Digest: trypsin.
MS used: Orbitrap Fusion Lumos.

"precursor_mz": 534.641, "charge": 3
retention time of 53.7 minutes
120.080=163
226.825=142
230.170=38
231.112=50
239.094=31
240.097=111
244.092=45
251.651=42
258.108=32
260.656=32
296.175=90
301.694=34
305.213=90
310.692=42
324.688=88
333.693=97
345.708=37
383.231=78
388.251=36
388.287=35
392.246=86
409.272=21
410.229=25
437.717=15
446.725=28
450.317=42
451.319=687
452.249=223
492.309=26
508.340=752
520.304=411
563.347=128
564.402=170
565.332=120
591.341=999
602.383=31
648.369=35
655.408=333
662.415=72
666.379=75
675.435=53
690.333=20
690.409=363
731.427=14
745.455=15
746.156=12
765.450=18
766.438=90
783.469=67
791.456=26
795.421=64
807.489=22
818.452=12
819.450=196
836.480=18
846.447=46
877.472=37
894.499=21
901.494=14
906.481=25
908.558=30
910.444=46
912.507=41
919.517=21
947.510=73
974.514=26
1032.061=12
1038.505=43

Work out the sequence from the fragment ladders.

The 3+ precursor ion, m/z 534.641, has neutral mass 1600.901 Da.

y ions, from the C-terminus, starting at water plus a proton (19.018):
y1 451.319: +432.301 = K(+304.21)
y2 508.340: +57.021 = G
y3 655.408: +147.068 = F
y4 783.469: +128.061 = Q
y5 912.507: +129.038 = E
Last y ion to MH+: 689.40 = residues left unassigned

From a start of one proton (1.007), the b ions read from the N-terminal end:
b1 392.246: +391.239 = S with the terminal +304.21
b2 520.304: +128.058 = Q
b3 591.341: +71.037 = A
b4 690.409: +99.068 = V
b5 819.450: +129.041 = E
b6 947.510: +128.060 = Q
From the last b ion to the whole peptide (MH+, less water): 636.39 = residues left unassigned

The sequence assigned to this spectrum is (tmtpro)-SQAVEQFGK(tmtpro), and its computed mass is 1600.907 Da.

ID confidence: secure, 99%
Marked peaks:
591.341: b3
508.340: y2
451.319: y1
520.304: b2
690.409: b4
655.408: y3
819.450: b5
120.080: F immonium
563.347: a3
240.097: int EQ-H2O
305.213: cleaved tag
766.438: y4-NH3
392.246: b1
947.510: b6
662.415: a4
783.469: y4
912.507: y5
258.108: int EQ
492.309: a2
791.456: a5
894.499: y5-H2O
919.517: a6